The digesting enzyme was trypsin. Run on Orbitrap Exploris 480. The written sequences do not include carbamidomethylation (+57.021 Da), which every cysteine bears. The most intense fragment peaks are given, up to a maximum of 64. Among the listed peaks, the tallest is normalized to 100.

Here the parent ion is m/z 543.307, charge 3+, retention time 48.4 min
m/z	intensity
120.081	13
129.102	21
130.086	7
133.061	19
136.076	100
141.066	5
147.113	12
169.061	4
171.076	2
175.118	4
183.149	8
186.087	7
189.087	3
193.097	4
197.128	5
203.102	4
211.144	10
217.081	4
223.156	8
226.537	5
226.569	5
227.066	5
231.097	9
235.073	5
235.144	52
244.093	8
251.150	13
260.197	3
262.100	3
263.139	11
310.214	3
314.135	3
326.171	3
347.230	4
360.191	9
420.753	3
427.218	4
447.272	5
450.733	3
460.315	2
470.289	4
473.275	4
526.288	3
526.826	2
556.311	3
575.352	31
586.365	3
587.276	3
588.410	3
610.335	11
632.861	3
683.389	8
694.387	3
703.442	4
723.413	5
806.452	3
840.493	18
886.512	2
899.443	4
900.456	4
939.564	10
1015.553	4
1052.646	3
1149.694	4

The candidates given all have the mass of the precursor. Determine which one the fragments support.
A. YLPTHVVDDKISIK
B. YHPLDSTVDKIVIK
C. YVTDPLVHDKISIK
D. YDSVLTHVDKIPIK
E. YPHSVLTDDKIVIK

The answer is C, YVTDPLVHDKISIK.

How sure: firm, 99%
Peak assignments: [(129.102, "y1-H2O"), (130.086, "y1-NH3"), (136.076, "immonium Y"), (147.113, "y1"), (183.149, "PL-CO internal"), (189.087, "TD-CO internal"), (211.144, "PL internal"), (217.081, "TD internal"), (235.144, "a2"), (260.197, "y2"), (263.139, "b2"), (310.214, "PLV internal"), (314.135, "TDP internal"), (326.171, "DPL internal"), (347.230, "y3"), (420.753, "y7++"), (427.218, "TDPL internal"), (447.272, "PLVH internal"), (460.315, "y4"), (470.289, "y8++"), (526.826, "y9++"), (575.352, "y10++"), (588.410, "y5"), (632.861, "y11++"), (683.389, "y12++"), (703.442, "y6"), (840.493, "y7"), (939.564, "y8"), (1052.646, "y9"), (1149.694, "y10")]